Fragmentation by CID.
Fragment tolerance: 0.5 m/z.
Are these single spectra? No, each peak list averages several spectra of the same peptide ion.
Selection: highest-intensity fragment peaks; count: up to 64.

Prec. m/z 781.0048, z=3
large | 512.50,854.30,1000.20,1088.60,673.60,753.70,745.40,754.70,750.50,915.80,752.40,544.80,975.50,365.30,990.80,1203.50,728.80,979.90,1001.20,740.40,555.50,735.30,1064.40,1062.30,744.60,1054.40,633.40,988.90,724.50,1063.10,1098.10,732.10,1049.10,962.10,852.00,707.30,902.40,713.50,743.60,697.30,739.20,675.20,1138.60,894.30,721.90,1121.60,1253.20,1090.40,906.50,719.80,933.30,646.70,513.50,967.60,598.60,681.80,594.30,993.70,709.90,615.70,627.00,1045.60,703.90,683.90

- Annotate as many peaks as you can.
  365.30,y3 +FAK
512.50,y4 +F
854.30,y7 +DNI
1088.60,y9 +SM[Oxidation]
1203.50,y10 +D
683.90,y11 2+ +Y
894.30,y15 2+
1000.20,y17 2+ +PD
1064.40,y18 2+ +K
709.90,y18 3+
1121.60,y19 2+ +D
555.50,b5
713.50,b7 +GT
975.50,b9 +M[Oxidation]D
1138.60,b10 +Y
744.60,b13 2+ +DSM[Oxidation]
915.80,b16 2+ +DNI
988.90,b17 2+ +F
1098.10,b19 2+ +FA
594.30,b6-H2O
906.50,b16-H2O 2+
513.50,y4 isotope

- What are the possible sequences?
  VDKPDGTM[Oxidation]DYDSM[Oxidation]DNIFFAK
Reliability: 0.99

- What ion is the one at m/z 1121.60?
  m/z 1121.60: y19 2+, the last 19 residues (DKPDGTMDYDSMDNIFFAK), charge 2+.

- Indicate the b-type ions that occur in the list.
  b5, b7, b9, b10, b13, b16, b17 and b19.

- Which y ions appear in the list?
  y3, y4, y7, y9, y10, y11, y15, y17, y18 and y19.

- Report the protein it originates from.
  Ubiquitin carboxyl-terminal hydrolase 2 (uch2, Q9UUB6), residues 57 to 76.